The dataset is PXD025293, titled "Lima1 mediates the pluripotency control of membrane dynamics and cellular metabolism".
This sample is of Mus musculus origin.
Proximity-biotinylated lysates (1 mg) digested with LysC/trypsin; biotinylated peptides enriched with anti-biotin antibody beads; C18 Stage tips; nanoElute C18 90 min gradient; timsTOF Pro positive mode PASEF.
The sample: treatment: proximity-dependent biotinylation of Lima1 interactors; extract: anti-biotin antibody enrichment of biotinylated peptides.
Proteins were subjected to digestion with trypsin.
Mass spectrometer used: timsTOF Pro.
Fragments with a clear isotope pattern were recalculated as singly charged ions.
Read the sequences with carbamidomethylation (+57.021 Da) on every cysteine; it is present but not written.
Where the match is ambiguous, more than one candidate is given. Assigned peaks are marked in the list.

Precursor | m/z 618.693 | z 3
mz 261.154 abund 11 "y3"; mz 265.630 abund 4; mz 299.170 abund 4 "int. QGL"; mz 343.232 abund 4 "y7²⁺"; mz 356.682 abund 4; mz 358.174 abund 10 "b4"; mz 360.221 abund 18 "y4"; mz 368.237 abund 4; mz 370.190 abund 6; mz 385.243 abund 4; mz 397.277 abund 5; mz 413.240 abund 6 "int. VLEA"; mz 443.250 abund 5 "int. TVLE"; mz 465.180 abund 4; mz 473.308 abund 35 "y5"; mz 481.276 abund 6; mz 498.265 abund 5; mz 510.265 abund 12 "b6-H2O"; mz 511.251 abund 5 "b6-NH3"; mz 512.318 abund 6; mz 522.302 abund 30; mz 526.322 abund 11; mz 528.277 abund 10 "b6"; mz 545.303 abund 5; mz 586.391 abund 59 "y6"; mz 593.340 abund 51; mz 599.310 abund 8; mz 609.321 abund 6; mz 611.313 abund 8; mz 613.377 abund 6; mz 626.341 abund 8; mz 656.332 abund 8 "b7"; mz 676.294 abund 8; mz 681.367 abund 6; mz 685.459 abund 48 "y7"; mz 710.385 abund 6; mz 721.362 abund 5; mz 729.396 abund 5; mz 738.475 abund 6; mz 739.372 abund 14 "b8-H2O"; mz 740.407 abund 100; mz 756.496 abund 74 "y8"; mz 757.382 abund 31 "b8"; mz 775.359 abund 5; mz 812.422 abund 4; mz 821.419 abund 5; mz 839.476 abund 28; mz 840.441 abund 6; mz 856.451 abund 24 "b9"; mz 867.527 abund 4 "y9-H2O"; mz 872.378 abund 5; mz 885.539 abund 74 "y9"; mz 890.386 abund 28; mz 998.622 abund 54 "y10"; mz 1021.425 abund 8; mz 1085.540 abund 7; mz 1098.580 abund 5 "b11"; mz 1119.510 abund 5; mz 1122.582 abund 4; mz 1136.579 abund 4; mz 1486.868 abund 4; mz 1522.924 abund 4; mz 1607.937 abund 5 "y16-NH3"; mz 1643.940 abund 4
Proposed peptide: GTAQGLQTVLEAVILVGGK
Estimated confidence: 0.99
Alternatives: nothing close
Mods: none; Molecular formula: C82H144N22O26; Explained intensity: 54%; Cleavages seen: 12 of 18; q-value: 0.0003; Organism: Mus musculus; Residues whose order the peaks leave open: G1-Q4, G5-L6, G17-K19